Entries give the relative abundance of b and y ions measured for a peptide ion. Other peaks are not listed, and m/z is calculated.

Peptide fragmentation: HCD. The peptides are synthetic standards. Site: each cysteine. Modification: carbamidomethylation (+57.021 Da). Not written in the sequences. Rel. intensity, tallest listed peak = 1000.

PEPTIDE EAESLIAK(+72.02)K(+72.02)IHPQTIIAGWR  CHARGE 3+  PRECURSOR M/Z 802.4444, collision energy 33
175.119 405 <y1>
201.087 208 <b2>
245.132 42 <y4++>
330.130 96 <b3>
361.198 42 <y2>
418.220 57 <y3>
489.257 49 <y4>
521.296 54 <y9++>
530.246 81 <b5>
589.825 143 <y10++>
602.341 67 <y5>
816.473 57 <y7>
846.483 373 <y13++>
882.002 614 <y14++>
902.496 45 <b15++>
938.544 451 <y15++>
995.086 47 <y16++>
1041.584 1000 <y9>
1178.643 433 <y10>
1291.727 190 <y11>

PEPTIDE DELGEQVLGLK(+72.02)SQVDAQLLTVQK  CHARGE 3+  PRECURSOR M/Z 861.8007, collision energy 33
147.113 257 <y1>
245.077 760 <b2>
275.171 351 <y2>
358.161 200 <b3>
374.240 320 <y3>
415.182 137 <b4>
475.287 736 <y4>
544.225 128 <b5>
588.372 502 <y5>
672.284 159 <b6>
701.456 298 <y6>
771.352 381 <b7>
829.514 235 <y7>
884.436 153 <b8>
900.551 316 <y8>
941.457 148 <b9>
1015.578 1000 <y9>
1054.542 196 <b10>
1114.647 428 <y10>
1242.705 194 <y11>
1329.737 499 <y12>

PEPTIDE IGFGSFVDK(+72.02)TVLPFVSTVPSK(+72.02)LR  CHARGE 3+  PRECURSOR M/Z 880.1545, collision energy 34
171.113 15 <b2>
175.119 113 <y1>
288.203 25 <y2>
318.181 8 <b3>
336.706 58 <y5++>
375.203 7 <b4>
386.240 12 <y6++>
462.235 10 <b5>
488.319 12 <y3>
562.785 10 <b10++>
575.351 44 <y4>
609.303 12 <b6>
612.319 14 <b11++>
651.874 9 <y11++>
668.861 8 <b12++>
672.404 1000 <y5>
708.372 50 <b7>
771.472 151 <y6>
823.398 34 <b8>
872.520 148 <y7>
959.552 399 <y8>
1023.515 31 <b9>
1058.620 145 <y9>
1124.562 45 <b10>
1223.631 75 <b11>
1302.742 269 <y11>
1336.715 76 <b12>
1415.826 21 <y12>
1580.836 15 <b14>

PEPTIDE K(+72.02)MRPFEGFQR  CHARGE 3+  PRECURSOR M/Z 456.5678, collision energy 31
175.119 538 <y1>
225.627 49 <y3++>
244.636 228 <b3++>
293.163 200 <b4++>
303.178 344 <y2>
332.164 75 <b2>
366.697 53 <b5++>
392.193 27 <y6++>
431.218 167 <b6++>
440.719 73 <y7++>
450.246 242 <y3>
459.729 51 <b7++>
488.265 900 <b3>
507.267 846 <y4>
518.770 571 <y8++>
584.290 1000 <y9++>
636.310 297 <y5>
732.386 280 <b5>
783.378 148 <y6>
861.429 116 <b6>
880.431 160 <y7>
918.450 91 <b7>

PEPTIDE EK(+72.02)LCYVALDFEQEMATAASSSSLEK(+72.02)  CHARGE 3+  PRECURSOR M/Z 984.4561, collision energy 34
110.071 24 <y1++>
219.134 84 <y1>
330.166 566 <b2>
348.177 298 <y2>
443.250 410 <b3>
461.261 222 <y3>
548.293 244 <y4>
635.325 273 <y5>
722.357 387 <y6>
809.389 881 <y7>
865.412 40 <b6>
880.426 1000 <y8>
951.463 712 <y9>
1052.511 928 <y10>
1123.548 763 <y11>
1254.588 398 <y12>
1311.629 398 <b10>
1367.117 46 <b24++>
1383.631 191 <y13>
1440.672 191 <b11>
1511.689 63 <y14>